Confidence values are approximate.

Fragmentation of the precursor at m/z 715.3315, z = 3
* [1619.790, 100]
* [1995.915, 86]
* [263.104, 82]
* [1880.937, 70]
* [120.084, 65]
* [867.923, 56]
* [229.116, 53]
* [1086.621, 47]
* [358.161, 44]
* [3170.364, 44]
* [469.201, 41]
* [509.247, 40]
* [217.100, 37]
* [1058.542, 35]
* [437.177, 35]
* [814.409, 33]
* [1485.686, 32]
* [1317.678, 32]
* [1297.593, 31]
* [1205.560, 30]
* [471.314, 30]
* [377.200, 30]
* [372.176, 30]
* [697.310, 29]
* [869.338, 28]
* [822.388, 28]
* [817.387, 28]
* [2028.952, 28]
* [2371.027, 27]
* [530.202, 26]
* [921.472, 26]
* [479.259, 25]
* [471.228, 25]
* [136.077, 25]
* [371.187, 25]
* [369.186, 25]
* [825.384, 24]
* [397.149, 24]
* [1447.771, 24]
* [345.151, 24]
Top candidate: FDFDGDEIFHVDMAKKET
Assignment confidence: 99%
Mods: none
Error: +7.4 ppm
Share of listed intensity explained: 34%
Backbone bonds with an ion: 9 of 17
Organism: Homo sapiens
Identified fragments: {"120.084": "a1", "263.104": "b2", "358.161": "int DEI", "377.200": "y3", "822.388": "y7", "867.923": "y15²⁺", "921.472": "y8", "1058.542": "y9", "1205.560": "y10", "1447.771": "y12", "1619.790": "y14"}

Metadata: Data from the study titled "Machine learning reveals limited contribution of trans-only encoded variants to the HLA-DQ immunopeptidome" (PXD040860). Sampled organism(s): Homo sapiens. The sample: run type: fraction series; strain: IHW09075; material: HLA-homozygous B lymphoblastoid cells; medium: RPMI with 15% fetal bovine serum and sodium pyruvate; extract: HLA-DQ-bound peptides (SPVL3 antibody affinity eluate); fraction: RP-HPLC fraction 23. These peptides were analyzed without prior protease digestion. Analysis was carried out on TripleTOF 5600.